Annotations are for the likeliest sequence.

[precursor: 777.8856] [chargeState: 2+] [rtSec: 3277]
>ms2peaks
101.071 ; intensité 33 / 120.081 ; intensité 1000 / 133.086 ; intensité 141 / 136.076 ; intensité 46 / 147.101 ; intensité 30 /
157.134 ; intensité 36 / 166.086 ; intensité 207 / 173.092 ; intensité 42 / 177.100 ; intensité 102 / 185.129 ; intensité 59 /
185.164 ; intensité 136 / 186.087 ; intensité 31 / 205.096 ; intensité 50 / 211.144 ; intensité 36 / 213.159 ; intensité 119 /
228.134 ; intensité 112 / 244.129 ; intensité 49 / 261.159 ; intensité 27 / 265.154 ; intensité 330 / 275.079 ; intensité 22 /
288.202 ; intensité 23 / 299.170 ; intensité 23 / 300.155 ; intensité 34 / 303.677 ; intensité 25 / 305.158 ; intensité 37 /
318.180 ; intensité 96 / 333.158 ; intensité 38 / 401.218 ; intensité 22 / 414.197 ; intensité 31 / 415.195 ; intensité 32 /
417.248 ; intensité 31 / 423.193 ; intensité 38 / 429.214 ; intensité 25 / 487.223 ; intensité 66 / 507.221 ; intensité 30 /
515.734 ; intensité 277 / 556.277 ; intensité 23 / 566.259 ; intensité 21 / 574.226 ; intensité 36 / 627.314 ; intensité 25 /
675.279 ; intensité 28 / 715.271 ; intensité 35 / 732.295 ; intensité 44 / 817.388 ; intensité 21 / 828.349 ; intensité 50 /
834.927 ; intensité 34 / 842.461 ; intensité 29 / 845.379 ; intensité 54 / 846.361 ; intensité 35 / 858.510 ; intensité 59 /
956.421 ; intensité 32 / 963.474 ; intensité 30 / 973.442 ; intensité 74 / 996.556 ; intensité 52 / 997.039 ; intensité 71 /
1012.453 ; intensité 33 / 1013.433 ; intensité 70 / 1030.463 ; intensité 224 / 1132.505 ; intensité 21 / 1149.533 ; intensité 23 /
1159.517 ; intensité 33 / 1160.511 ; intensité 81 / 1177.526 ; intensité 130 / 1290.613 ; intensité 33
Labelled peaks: y1 (166.086), y2 (265.154), b2 (185.129), b3 (300.155), b4 (414.197), b5 (574.226), b6 (675.279), b7 (732.295), b8 (845.379), b9 (973.442), b10 (1030.463), b11 (1177.526), b12 (1290.613), b7-NH3 (715.271), b8-NH3 (828.349), b9-NH3 (956.421), b10-H2O (1012.453), b10-NH3 (1013.433), b11-H2O (1159.517), b11-NH3 (1160.511), a2 (157.134), a8 (817.388), a11 (1149.533), int(GF-CO) (177.100), int(LV-CO) (185.164), int(QG) (186.087), int(GF) (205.096), int(LV) (213.159), int(FL) (261.159), int(NC[Carbamidomethyl]) (275.079), int(GLQ) (299.170), int(GFL) (318.180), int(GFLV) (417.248), imm(Q) (101.071), imm(F) (120.081)
Best hit: LADNC[Carbamidomethyl]TGLQGFLVF
Certainty: 99%
Modifications: carbamidomethylation on C5; Precursor error: +1.2 ppm; Explained intensity: 70%; Cleavages seen: 12 of 13; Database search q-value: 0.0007; Precursor neutral mass: 1553.757 Da; Peptide ends: one end was not made by the enzyme; Residues whose order the peaks leave open: L1-A2

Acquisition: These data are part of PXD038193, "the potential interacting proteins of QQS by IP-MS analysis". This sample is of Arabidopsis thaliana origin. Proteolysis: trypsin. MS2 spectra: HCD, acquired on LTQ.